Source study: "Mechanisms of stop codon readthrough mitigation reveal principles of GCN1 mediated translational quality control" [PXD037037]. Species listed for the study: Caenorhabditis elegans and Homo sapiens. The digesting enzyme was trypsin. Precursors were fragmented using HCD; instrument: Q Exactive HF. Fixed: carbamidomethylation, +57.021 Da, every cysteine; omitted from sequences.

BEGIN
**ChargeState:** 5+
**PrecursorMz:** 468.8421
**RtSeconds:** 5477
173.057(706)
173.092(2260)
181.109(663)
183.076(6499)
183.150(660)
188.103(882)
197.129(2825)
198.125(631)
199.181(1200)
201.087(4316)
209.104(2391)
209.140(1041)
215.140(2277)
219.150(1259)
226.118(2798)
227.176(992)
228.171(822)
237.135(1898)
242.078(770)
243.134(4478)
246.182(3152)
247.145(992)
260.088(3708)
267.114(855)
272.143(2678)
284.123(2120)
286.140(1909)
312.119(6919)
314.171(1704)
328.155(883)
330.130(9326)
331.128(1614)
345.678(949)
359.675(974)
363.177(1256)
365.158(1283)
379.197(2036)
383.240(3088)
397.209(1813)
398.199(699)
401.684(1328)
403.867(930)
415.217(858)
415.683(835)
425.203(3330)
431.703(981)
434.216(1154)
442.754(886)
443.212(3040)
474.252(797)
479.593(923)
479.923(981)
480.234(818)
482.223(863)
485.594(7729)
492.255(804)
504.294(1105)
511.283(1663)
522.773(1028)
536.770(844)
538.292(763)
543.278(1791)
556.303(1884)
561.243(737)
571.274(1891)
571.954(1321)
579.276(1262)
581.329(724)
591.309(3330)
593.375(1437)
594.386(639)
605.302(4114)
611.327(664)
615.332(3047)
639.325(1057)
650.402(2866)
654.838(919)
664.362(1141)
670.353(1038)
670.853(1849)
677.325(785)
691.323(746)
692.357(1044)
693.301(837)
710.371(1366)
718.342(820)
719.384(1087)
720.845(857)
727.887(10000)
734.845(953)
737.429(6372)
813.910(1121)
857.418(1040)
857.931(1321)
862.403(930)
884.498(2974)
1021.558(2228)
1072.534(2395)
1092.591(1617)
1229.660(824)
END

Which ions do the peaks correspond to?
173.057	GD internal
173.092	a2
181.109	HA-CO internal
183.076	b2-H2O
198.125	PQ-CO internal
199.181	LL-CO internal
201.087	b2
209.104	HA internal
209.140	HV-CO internal
215.140	EL-CO internal
226.118	PQ internal
227.176	LL internal
228.171	y2-H2O
237.135	HV internal
242.078	SGD-H2O internal
243.134	EL internal
246.182	y2
260.088	SGD internal
312.119	b3-H2O
314.171	AEL internal
330.130	b3
331.128	ASGD internal
363.177	PQH internal
383.240	y3
415.217	a4
425.203	b4-H2O
434.216	PQHA internal
442.754	y8²⁺
443.212	b4
485.594	y13³⁺
511.283	y9²⁺
538.292	b5-H2O
556.303	b5
571.274	PQHAH internal
571.954	y16³⁺
593.375	y5
615.332	y11²⁺
650.402	y6
670.353	y12-H2O²⁺
670.853	y12-NH3²⁺
718.342	PQHAHF internal
719.384	y13-NH3²⁺
727.887	y13²⁺
737.429	y7
813.910	y15²⁺
857.418	y16²⁺
884.498	y8
1021.558	y9
1092.591	y10
1229.660	y11

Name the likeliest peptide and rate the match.
EAELLASGDPQHAHFSGPLHVK - very strong

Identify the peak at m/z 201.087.
The m/z 201.087 peak is b2, meaning the first 2 residues (EA), charge 1+.

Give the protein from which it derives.
K Homology domain-containing protein (CELE_E02D9.1, Q8MXD9, Caenorhabditis elegans), residues 182 to 203.

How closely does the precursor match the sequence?
Calculated m/z: 468.8404; error: +3.5 ppm.

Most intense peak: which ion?
The ion observed at m/z 727.887 is y13²⁺. It represents the last 13 residues (PQHAHFSGPLHVK), charge 2+.